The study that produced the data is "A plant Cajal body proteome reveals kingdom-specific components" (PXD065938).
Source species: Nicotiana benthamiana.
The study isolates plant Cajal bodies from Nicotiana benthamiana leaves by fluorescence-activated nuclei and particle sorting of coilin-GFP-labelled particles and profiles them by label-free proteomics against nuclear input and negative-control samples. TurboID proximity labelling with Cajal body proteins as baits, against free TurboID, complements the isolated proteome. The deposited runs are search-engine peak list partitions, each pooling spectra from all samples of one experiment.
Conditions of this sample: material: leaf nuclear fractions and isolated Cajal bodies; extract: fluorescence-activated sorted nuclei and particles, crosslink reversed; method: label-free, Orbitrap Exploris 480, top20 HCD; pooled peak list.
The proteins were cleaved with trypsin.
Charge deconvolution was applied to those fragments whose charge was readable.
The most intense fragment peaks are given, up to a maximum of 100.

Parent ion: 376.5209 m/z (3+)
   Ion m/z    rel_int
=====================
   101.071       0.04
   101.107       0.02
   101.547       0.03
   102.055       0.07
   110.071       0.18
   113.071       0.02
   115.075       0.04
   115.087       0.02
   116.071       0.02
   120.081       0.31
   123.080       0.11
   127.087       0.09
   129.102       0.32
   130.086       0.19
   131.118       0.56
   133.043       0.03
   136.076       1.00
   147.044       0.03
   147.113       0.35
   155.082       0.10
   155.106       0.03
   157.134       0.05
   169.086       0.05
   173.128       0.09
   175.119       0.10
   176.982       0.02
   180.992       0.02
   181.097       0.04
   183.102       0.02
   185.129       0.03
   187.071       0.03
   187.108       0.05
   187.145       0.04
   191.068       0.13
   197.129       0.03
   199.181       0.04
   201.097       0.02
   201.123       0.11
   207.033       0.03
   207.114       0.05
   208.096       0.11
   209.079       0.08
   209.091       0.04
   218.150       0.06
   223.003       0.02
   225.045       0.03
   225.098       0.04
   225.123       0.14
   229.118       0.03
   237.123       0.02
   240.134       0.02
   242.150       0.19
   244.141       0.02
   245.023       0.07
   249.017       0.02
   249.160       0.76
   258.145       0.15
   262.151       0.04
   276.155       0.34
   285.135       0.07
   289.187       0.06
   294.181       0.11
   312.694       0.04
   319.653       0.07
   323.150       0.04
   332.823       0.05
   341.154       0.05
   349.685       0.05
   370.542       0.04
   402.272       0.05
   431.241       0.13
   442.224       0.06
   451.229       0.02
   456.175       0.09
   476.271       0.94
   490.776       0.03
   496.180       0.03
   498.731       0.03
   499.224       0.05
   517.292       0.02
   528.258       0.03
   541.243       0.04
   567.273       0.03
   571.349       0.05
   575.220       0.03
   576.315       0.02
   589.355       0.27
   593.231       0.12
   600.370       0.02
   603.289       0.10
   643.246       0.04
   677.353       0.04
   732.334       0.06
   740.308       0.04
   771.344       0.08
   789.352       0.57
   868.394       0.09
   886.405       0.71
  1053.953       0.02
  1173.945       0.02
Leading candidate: LQPGEGDHFK
Chance of being right: 0.99
Modified residues: none; Formula: C50H74N14O16; Theoretical neutral mass: 1126.5407 Da; Precursor mass error: +0.1 ppm; Cleavages seen: 7 of 9; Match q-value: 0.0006; Neutral mass: 1126.541 Da; Residues whose order the peaks leave open: L1-Q2, G6-D7
Fragment matches: 886.405: y_8+, 789.352: y_7+, 147.113: y_1+, 129.102: y_1-H2O+, 120.081: imm. F, 130.086: y_1-NH3+, 242.150: b_2+, 110.071: imm. H, 225.123: b_2-NH3+, 431.241: y_3+, 593.231: internal-PGEGDH, 294.181: y_2+, 603.289: y_5+, 868.394: y_8-H2O+, 456.175: internal-PGEGD, 771.344: y_7-H2O+, 102.055: imm. E, 732.334: y_6+, 499.224: y_9-NH3++, 101.071: imm. Q, 498.731: y_9-H2O++, 528.258: y_4-H2O+, 101.107: imm. K